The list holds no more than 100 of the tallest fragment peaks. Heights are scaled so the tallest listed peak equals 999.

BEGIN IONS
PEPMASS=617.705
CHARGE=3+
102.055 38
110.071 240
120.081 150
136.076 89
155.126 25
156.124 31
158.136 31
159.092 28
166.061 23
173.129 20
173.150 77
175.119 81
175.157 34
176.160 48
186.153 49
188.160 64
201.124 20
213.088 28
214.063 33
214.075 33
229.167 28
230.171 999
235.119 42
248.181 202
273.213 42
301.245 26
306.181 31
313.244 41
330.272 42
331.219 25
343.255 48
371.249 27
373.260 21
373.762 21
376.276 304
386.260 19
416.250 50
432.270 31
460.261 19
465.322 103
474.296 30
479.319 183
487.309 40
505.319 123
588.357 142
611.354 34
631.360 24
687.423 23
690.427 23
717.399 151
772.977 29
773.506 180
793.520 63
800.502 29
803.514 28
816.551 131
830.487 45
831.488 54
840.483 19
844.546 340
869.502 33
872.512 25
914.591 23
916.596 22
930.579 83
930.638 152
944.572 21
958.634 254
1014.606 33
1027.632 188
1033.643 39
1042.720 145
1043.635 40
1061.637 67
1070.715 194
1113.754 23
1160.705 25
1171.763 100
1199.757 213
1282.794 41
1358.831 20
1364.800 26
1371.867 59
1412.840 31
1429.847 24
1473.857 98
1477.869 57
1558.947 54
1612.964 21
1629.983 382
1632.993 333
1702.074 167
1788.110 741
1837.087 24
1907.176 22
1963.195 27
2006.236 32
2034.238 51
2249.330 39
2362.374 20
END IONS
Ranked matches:
1. (tmt)-WK(tmt)ALIEM(ox)EK(tmt) (0.99)
Modifications: a TMT 6/10/11-plex tag on the N-terminus, a TMT 6/10/11-plex tag on K2, oxidation on M7 and a TMT 6/10/11-plex tag on K9
Molecular formula: C77[13C]12H146N15[15N]3O21S
Organism: Homo sapiens
Measured neutral mass: 1850.093 Da
Order taken from the database: none
Assignments:
376.276 → y1
505.319 → y2
416.250 → b1
773.506 → b2
844.546 → b3
479.319 → b4^2
1070.715 → b5
1199.757 → b6
487.309 → y2-18
588.357 → y3-64
717.399 → y4-64
830.487 → y5-64
1014.606 → y7-64
1371.867 → y8-64
1282.794 → b7-64
816.551 → a3
1042.720 → a5
1171.763 → a6
102.055 → imm E
159.092 → imm W
230.171 → cleaved tag

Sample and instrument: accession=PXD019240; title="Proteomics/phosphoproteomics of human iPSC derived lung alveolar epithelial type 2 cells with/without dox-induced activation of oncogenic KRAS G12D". Sample source (organism): Homo sapiens. Experimental condition: strain: iPSC line with NKX2-1 GFP and SFTPC tdTomato reporters; material: iPSC-derived alveolar epithelial type 2 cells; genotype: doxycycline-inducible KRAS G12D in AAVS1; extract: whole proteome; tmt mix: doxycycline vs vehicle. Cleavage enzyme: trypsin. Instrument | Q Exactive HF-X. These are deconvoluted peaks, so an ion of higher charge, the precursor included, can appear at its 1+ m/z.